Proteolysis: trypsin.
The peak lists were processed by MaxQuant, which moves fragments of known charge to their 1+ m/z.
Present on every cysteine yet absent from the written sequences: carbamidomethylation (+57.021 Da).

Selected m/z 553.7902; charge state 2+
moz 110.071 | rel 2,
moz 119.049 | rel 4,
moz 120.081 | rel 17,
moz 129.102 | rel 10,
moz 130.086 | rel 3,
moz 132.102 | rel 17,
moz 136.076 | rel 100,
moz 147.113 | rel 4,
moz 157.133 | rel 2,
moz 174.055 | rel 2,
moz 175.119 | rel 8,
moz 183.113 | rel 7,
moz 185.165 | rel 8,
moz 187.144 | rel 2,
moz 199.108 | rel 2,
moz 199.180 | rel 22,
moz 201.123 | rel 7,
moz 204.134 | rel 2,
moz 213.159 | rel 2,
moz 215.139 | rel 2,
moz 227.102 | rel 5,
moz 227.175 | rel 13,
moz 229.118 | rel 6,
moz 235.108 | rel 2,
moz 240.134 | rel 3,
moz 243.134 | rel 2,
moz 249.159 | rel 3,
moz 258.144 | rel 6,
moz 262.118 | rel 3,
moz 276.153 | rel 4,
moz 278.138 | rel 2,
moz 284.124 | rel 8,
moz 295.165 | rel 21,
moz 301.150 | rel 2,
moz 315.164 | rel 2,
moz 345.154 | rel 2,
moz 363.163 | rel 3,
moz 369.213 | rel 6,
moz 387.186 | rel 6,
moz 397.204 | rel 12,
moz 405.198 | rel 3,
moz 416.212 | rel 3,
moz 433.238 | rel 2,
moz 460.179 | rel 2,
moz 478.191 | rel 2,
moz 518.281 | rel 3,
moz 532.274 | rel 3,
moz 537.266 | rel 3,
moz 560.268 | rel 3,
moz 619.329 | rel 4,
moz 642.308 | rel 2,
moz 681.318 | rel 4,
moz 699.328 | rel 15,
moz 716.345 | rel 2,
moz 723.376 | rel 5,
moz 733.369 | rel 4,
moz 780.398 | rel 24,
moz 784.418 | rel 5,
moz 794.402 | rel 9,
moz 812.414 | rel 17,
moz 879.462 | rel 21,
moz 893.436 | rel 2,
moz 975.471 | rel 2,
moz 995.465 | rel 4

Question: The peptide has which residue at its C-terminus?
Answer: Leucine or isoleucine, symbol L/I.

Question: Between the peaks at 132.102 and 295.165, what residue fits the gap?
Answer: Observed difference: 163.063. Matching residue: tyrosine (Y). Residue mass: 163.063.

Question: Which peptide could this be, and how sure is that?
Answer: KEGTPEGLYL [99%]

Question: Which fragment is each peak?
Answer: 132.10 -> y1 +L | 295.17 -> y2 +Y | 258.14 -> b2 +KE | 315.16 -> b3 +G | 416.21 -> b4 +T | 642.31 -> b6 +PE | 699.33 -> b7 +G | 812.41 -> b8 +L | 975.47 -> b9 +Y | 240.13 -> b2-H2O | 681.32 -> b7-H2O | 794.40 -> b8-H2O | 784.42 -> a8 | 199.11 -> internal-TP | 227.10 -> internal-PE | 284.12 -> internal-PEG | 397.20 -> internal-PEGL | 560.27 -> internal-PEGLY | 136.08 -> Imm-Y